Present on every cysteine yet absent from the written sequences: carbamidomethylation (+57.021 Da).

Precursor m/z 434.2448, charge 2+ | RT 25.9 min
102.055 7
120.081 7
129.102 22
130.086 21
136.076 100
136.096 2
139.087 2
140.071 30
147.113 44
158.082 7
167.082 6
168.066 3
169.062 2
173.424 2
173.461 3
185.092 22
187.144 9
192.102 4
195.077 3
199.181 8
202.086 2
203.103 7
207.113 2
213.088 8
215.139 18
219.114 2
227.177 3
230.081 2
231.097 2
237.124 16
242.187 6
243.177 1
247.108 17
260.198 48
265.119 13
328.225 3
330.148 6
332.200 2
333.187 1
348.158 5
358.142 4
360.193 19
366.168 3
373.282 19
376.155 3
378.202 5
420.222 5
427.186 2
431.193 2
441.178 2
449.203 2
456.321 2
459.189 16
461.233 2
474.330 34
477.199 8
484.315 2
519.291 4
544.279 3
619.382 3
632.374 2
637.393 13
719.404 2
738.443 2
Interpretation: ETYTLLK [99%]
Calculated mass: 866.4749 Da
Precursor mass error: +0.1 ppm
Share of listed intensity explained: 74%
Protein: Phosphate acyltransferase (plsX, D5RC78)
Measured neutral mass: 866.475 Da
Stretches of unproven order: none
Assigned peaks:
Y immonium	136.08
y2	260.20
y1	147.11
y4	474.33
y1-H2O	129.10
y1-NH3	130.09
y3	373.28
int YTL-H2O	360.19
int TL	215.14
int TY-H2O	247.11
int TY-CO	237.12
y5	637.39
int TY	265.12
int TL-CO	187.14
b2-H2O	213.09
b4-H2O	477.20
int LL-CO	199.18
a1	102.06
a2	203.10
y2-H2O	242.19
int YTL	378.20
y5-H2O	619.38
int LL	227.18
b3-H2O	376.16
int TLL	328.23
a3	366.17
b2	231.10
y6	738.44
y4-H2O	456.32
Probable second peptide in the scan: FSLVTSGR, charge 2, m/z 433.74; its peaks: y4 420.22, y5 519.29, y6 632.37, y7 719.40

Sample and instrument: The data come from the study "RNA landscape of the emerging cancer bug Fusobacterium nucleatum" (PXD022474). The biological source of the sample is Fusobacterium nucleatum subsp. nucleatum ATCC 23726. Recorded for this sample: strain: ATCC 23726. The proteins had been digested by trypsin. Mass spectrometer: Orbitrap Fusion. Fragmentation method: HCD.